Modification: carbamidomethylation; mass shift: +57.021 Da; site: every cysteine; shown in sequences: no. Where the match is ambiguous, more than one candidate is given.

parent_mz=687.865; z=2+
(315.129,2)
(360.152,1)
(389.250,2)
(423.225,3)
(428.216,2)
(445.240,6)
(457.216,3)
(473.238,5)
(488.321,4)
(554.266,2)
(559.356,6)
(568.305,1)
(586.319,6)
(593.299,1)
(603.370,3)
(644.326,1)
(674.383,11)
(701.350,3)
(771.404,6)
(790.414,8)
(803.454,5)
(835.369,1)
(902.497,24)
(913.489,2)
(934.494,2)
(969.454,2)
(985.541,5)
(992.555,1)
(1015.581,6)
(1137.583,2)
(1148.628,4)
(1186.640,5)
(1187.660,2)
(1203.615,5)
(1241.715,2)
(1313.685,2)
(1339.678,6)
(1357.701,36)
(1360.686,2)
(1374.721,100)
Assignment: STGNLLDDAVK[hydroxyisobutyryl]R, probability 0.90
Modifications: hydroxyisobutyrylation on K11; Chemical formula: C57H99N17O22; Bond coverage: 8 of 11; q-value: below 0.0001; Organism: Mus musculus; Residues the ladder does not order: S1-T2, G3-N4, K11-R12
Annotated peaks:
b4	360.152
y2	389.250
a5	445.240
b5	473.238
y3	488.321
y4	559.356
b6-H2O	568.305
b6	586.319
y5	674.383
b7	701.350
y6-H2O	771.404
y7	902.497
b10-NH3	969.454
y8	1015.581
y10	1186.640
precursor	1374.721

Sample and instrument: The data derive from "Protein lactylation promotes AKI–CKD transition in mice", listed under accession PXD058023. Sample from Mus musculus. Sample details: material: kidney. For digestion, trypsin was used. The experiment used timsTOF Pro as its mass spectrometer. The software merged each recognised isotope cluster into one peak at charge 1.